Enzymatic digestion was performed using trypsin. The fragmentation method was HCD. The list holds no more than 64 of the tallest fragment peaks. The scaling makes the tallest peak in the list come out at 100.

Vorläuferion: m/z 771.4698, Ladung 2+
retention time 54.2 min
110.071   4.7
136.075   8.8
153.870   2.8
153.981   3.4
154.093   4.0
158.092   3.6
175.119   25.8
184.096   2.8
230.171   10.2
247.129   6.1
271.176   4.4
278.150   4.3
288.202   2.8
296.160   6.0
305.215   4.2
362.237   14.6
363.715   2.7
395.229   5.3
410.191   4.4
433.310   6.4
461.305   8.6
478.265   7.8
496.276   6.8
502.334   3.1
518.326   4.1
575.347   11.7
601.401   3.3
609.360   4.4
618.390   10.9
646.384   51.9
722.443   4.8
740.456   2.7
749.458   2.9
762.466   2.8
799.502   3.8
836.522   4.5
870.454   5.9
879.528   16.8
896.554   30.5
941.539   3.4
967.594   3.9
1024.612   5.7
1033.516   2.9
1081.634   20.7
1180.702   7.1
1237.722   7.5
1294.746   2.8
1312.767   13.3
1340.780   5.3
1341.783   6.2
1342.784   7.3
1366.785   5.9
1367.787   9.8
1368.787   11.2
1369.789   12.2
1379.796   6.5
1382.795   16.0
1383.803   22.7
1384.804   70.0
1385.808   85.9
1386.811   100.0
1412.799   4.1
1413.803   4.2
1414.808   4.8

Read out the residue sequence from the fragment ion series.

A precursor at m/z 771.4698 with charge 2+ means a neutral mass of 1540.925 Da.

For the y series, read from the C-terminus and start from water plus a proton (19.018):
y1 175.119: +156.101 = R
y2 288.202: +113.083 = L/I
y4 502.334: +214.132 = possibly L/I + T
y5 601.401: +99.067 = V
y7 799.502: +198.101 = possibly P + T
y8 896.554: +97.052 = P
y9 967.594: +71.040 = A
y10 1024.612: +57.018 = G
y11 1081.634: +57.022 = G
y12 1180.702: +99.068 = V
From the final y ion to the whole peptide (MH+): 361.23 = G with the terminal +304.21

The b ladder begins at 1.007 (a proton) and is read from the N-terminus:
b1 362.237: +361.230 = G with the terminal +304.21
b2 461.305: +99.068 = V
b3 518.326: +57.021 = G
b4 575.347: +57.021 = G
b5 646.384: +71.037 = A
b? 941.539: +295.155 = unidentified residues

Combined: [+304.2071]-GVGGAP[gap 198.101]V[gap 214.132]LR. These steps give only the mass of each gap. Read L as L or I.

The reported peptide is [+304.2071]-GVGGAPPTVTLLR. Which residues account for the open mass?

PT accounts for the 198.101 gap (calc. 198.100).
TL accounts for the 214.132 gap (calc. 214.132).
Calculated mass 1540.926 Da; observed 1540.925 Da.

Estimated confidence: 99%
Fragment matches:
ion	m/z
y1	175.119
y2	288.202
y4	502.334
y5	601.401
y7	799.502
y8	896.554
y9	967.594
y10	1024.612
y11	1081.634
y12	1180.702
b1	362.237
b2	461.305
b3	518.326
b4	575.347
b5	646.384
b8	941.539
y1-17	158.092
y2-17	271.176
y8-17	879.528
a2	433.310
a5	618.390
prec-18^2+	762.466
int(PPT-18)	278.150
int(PPT)	296.160
int(PPTV)	395.229
int(PPTVT)	496.276
int(PPTVTL)	609.360
intact tag	305.215